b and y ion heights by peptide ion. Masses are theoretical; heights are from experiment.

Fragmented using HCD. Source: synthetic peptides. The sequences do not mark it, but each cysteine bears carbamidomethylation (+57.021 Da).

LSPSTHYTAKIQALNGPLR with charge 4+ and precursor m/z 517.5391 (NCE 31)
175.119 = 22 = y1+
201.123 = 36 = b2+
288.203 = 2 = y2+
385.256 = 6 = y3+
400.552 = 3 = b11+++
442.277 = 21 = y4+
443.238 = 56 = b12+++
527.967 = 10 = y14+++
556.320 = 40 = y5+
561.649 = 9 = y15+++
590.660 = 12 = y16+++
600.325 = 6 = b11++
623.011 = 100 = y17+++
641.385 = 10 = y12++
652.022 = 47 = y18+++
669.404 = 14 = y6+
722.917 = 14 = y13++
740.441 = 19 = y7+
868.500 = 8 = y8+
885.487 = 4 = y16++

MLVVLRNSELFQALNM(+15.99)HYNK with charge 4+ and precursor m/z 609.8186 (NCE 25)
147.113 = 2 = y1+
245.132 = 29 = b2+
261.156 = 3 = y2+
344.200 = 6 = b3+
424.219 = 2 = y3+
443.269 = 1 = b4+
468.224 = 2 = y7++
503.742 = 3 = y8++
521.789 = 1 = b9++
567.772 = 3 = y9++
578.331 = 1 = b10++
627.641 = 3 = y15+++
641.306 = 6 = y10++
665.335 = 9 = y16+++
697.848 = 3 = y11++
698.358 = 32 = y17+++
708.313 = 1 = y5+
726.040 = 7 = b18+++
731.381 = 100 = y18+++
762.369 = 2 = y12++
769.076 = 29 = y19+++
822.356 = 4 = y6+
935.440 = 2 = y7+
1006.477 = 3 = y8+
1042.571 = 2 = b9+
1155.655 = 1 = b10+

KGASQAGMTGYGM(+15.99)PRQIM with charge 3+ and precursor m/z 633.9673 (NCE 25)
150.058 = 32 = y1+
263.142 = 7 = y2+
322.681 = 16 = y5++
416.703 = 9 = b9++
445.213 = 10 = b10++
555.256 = 12 = b12++
585.276 = 14 = y10++
600.310 = 28 = b7+
628.774 = 9 = b13++
644.355 = 100 = y5+
731.350 = 24 = b8+
791.390 = 10 = y6+
819.380 = 49 = b16++
832.398 = 13 = b9+
848.412 = 35 = y7+
875.922 = 54 = b17++
886.400 = 34 = y17++
889.420 = 38 = b10+
1011.475 = 10 = y8+
1052.483 = 12 = b11+
1068.496 = 18 = y9+
1109.504 = 9 = b12+

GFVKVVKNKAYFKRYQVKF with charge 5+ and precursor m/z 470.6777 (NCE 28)
166.086 = 100 = y1+
197.128 = 2 = y3++
205.097 = 14 = b2+
294.181 = 10 = y2+
304.166 = 2 = b3+
426.905 = 3 = y9+++
450.584 = 5 = y10+++
493.282 = 3 = y11+++
531.296 = 16 = y12+++
558.322 = 8 = y8++
573.995 = 15 = y13+++
607.017 = 8 = y14+++
639.853 = 8 = y9++
640.040 = 31 = y15+++
675.372 = 6 = y10++
682.739 = 12 = y16+++
796.441 = 4 = y12++
860.488 = 3 = y13++

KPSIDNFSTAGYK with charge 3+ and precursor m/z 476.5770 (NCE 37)
147.113 = 63 = y1+
157.097 = 8 = b3++
219.621 = 1 = y4++
226.155 = 35 = b2+
270.145 = 1 = y5++
310.176 = 42 = y2+
313.187 = 9 = b3+
367.198 = 77 = y3+
426.271 = 22 = b4+
438.235 = 81 = y4+
539.282 = 79 = y5+
541.298 = 45 = b5+
626.314 = 100 = y6+
655.341 = 92 = b6+
773.383 = 9 = y7+
802.409 = 14 = b7+

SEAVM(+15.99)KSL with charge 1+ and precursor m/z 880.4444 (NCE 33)
217.082 = 31 = b2+
288.119 = 100 = b3+
347.229 = 42 = y3+
387.187 = 52 = b4+
494.264 = 35 = y4+
534.223 = 10 = b5+
593.333 = 7 = y5+
662.318 = 6 = b6+
664.370 = 11 = y6+
749.350 = 19 = b7+

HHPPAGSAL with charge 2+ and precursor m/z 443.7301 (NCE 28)
132.102 = 86 = y1+
203.139 = 95 = y2+
270.638 = 22 = b5++
275.125 = 100 = b2+
342.664 = 74 = b7++
378.183 = 43 = b8++
597.289 = 26 = b6+
612.335 = 48 = y7+
684.321 = 32 = b7+
755.358 = 67 = b8+

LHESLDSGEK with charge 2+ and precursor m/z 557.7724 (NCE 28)
147.113 = 7 = y1+
251.150 = 69 = b2+
276.155 = 1 = y2+
333.177 = 2 = y3+
380.193 = 17 = b3+
420.209 = 19 = y4+
467.225 = 2 = b4+
501.230 = 100 = y9++
535.236 = 4 = y5+
580.309 = 2 = b5+
648.320 = 4 = y6+
695.336 = 10 = b6+
735.352 = 23 = y7+
864.395 = 76 = y8+
968.432 = 4 = b9+
1001.453 = 3 = y9+